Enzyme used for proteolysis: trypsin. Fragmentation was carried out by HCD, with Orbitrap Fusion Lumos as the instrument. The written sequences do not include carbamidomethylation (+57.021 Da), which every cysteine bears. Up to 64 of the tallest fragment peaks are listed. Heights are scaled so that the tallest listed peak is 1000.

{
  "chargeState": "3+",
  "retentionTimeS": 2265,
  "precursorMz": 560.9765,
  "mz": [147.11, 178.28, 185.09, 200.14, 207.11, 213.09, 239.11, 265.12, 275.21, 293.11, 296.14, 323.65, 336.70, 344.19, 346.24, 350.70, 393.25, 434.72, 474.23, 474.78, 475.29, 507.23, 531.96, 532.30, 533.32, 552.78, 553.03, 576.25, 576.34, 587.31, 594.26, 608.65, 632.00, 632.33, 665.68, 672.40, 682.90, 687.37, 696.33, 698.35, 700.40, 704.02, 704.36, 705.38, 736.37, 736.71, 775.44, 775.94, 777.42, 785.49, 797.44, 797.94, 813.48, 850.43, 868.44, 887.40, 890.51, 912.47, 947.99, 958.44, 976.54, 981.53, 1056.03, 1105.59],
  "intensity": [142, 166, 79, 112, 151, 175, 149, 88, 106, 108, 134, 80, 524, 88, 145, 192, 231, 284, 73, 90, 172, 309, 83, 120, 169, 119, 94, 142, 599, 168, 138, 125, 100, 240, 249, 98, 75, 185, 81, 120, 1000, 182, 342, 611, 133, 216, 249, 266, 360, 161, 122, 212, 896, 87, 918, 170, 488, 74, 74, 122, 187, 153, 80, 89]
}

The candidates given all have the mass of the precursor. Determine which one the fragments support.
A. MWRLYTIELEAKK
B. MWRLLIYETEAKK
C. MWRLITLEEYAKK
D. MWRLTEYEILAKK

B, which is MWRLLIYETEAKK.

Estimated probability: 0.99
Labelled peaks:
147.11  y1
200.14  internal AK
265.12  internal YE-CO
275.21  y2
293.11  internal YE
344.19  y6-H2O^2
346.24  y3
350.70  b5^2
434.72  y7^2
474.23  b3
475.29  y4
576.34  y5
587.31  b4
672.40  a5
687.37  y6-H2O
700.40  b5
705.38  y6
775.44  y12^2
775.94  y12^2+i
785.49  a6
813.48  b6
850.43  y7-H2O
868.44  y7
976.54  b7
981.53  y8
1105.59  b8